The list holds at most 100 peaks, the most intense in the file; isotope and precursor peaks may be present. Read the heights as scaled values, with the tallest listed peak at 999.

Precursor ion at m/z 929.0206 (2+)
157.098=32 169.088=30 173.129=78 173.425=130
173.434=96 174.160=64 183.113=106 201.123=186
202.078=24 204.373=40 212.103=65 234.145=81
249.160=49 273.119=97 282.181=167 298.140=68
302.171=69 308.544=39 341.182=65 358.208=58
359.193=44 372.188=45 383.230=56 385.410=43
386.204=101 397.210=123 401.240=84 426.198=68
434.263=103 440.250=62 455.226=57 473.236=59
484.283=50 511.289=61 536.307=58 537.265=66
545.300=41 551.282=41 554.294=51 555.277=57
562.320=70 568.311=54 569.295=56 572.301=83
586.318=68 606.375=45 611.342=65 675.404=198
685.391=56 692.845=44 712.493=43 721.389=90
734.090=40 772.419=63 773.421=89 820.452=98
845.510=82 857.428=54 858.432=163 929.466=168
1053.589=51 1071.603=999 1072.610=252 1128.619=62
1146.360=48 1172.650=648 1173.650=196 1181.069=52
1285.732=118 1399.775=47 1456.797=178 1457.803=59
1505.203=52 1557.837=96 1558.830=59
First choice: VTVTGNITPEAVLQTVSK [99%]
Modifications: none
Elemental formula: C81H141N21O28
Species: Beta vulgaris
Neutral mass: 1856.027 Da
Fragment ions:
173.13 → a2
183.11 → b2-18
201.12 → b2
234.15 → y2
273.12 → int. TGN
282.18 → b3-18
298.14 → int. PEA
302.17 → int. TVT
359.19 → int. TVTG
372.19 → int. VTGN
383.23 → b4-18
386.20 → int. TGNI
397.21 → int. PEAV
401.24 → b4
434.26 → y4
440.25 → b5-18
536.31 → y10^2+
545.30 → y5-17
554.29 → b6-18
555.28 → b6-17
562.32 → y5
572.30 → b6
675.40 → y6
685.39 → b7
820.45 → y16-17^2+
845.51 → y8
1053.59 → y10-18
1071.60 → y10
1072.61 → y10 iso1
1172.65 → y11
1173.65 → y11 iso1
1285.73 → y12
1399.78 → y13
1456.80 → y14
1457.80 → y14 iso1
1557.84 → y15
1558.83 → y15 iso1

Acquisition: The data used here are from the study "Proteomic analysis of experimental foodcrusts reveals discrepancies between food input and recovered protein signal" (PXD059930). Foodcrust extracted in 6 M GuHCl, reduced/alkylated (TCEP/CAA), SP3 bead clean-up, trypsin digestion, C18 ZipTip desalting; nanoLC C18 on Orbitrap Fusion, positive mode DDA top12, HCD. Enzymatic digestion was performed using trypsin. Spectra were recorded on Orbitrap Fusion using HCD fragmentation.